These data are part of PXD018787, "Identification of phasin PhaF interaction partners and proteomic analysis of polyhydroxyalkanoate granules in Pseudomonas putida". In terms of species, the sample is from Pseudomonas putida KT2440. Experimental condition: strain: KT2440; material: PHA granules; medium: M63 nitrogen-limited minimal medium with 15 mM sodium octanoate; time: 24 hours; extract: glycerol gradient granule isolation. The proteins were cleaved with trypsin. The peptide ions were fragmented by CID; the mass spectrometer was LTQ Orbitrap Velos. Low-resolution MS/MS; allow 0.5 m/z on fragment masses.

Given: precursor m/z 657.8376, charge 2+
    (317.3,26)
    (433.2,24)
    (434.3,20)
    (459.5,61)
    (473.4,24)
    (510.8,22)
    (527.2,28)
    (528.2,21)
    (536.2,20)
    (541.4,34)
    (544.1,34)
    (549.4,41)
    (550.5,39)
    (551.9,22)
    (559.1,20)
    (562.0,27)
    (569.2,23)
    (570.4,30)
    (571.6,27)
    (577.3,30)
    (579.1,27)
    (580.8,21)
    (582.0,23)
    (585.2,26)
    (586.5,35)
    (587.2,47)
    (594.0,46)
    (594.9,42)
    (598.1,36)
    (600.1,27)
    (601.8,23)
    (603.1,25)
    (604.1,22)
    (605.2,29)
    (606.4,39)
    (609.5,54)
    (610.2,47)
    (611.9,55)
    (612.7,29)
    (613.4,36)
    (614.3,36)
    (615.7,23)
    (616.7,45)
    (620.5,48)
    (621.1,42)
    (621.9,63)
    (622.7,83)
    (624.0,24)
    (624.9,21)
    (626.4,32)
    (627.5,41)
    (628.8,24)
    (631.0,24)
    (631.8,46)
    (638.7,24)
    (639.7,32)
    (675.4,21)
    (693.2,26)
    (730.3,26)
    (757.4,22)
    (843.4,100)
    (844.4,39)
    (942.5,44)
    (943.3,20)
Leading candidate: VDSAVNAAQAAAAR
Confidence: 99%
Close rivals: none close
Modified residues: none
Intensity explained: 16%
Bonds covered: 6 of 13
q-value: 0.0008
Protein match: Outer membrane efflux protein (PP_0805, Q88PP3)
Residues: 144-157
Protein's organism: Pseudomonas putida
Neutral mass: 1313.661 Da
Interpreted peaks:
    (317.3,26) [y3]
    (433.2,24) [unassigned]
    (434.3,20) [unassigned]
    (459.5,61) [y5]
    (473.4,24) [unassigned]
    (510.8,22) [unassigned]
    (527.2,28) [unassigned]
    (528.2,21) [unassigned]
    (536.2,20) [unassigned]
    (541.4,34) [unassigned]
    (544.1,34) [unassigned]
    (549.4,41) [unassigned]
    (550.5,39) [unassigned]
    (551.9,22) [unassigned]
    (559.1,20) [unassigned]
    (562.0,27) [unassigned]
    (569.2,23) [unassigned]
    (570.4,30) [unassigned]
    (571.6,27) [unassigned]
    (577.3,30) [unassigned]
    (579.1,27) [unassigned]
    (580.8,21) [unassigned]
    (582.0,23) [unassigned]
    (585.2,26) [unassigned]
    (586.5,35) [b6]
    (587.2,47) [y6]
    (594.0,46) [unassigned]
    (594.9,42) [unassigned]
    (598.1,36) [unassigned]
    (600.1,27) [unassigned]
    (601.8,23) [unassigned]
    (603.1,25) [unassigned]
    (604.1,22) [unassigned]
    (605.2,29) [unassigned]
    (606.4,39) [unassigned]
    (609.5,54) [unassigned]
    (610.2,47) [unassigned]
    (611.9,55) [unassigned]
    (612.7,29) [unassigned]
    (613.4,36) [unassigned]
    (614.3,36) [unassigned]
    (615.7,23) [unassigned]
    (616.7,45) [unassigned]
    (620.5,48) [unassigned]
    (621.1,42) [unassigned]
    (621.9,63) [unassigned]
    (622.7,83) [unassigned]
    (624.0,24) [unassigned]
    (624.9,21) [unassigned]
    (626.4,32) [unassigned]
    (627.5,41) [unassigned]
    (628.8,24) [unassigned]
    (631.0,24) [unassigned]
    (631.8,46) [unassigned]
    (638.7,24) [unassigned]
    (639.7,32) [unassigned]
    (675.4,21) [unassigned]
    (693.2,26) [unassigned]
    (730.3,26) [unassigned]
    (757.4,22) [unassigned]
    (843.4,100) [y9]
    (844.4,39) [y9 M+1]
    (942.5,44) [y10]
    (943.3,20) [unassigned]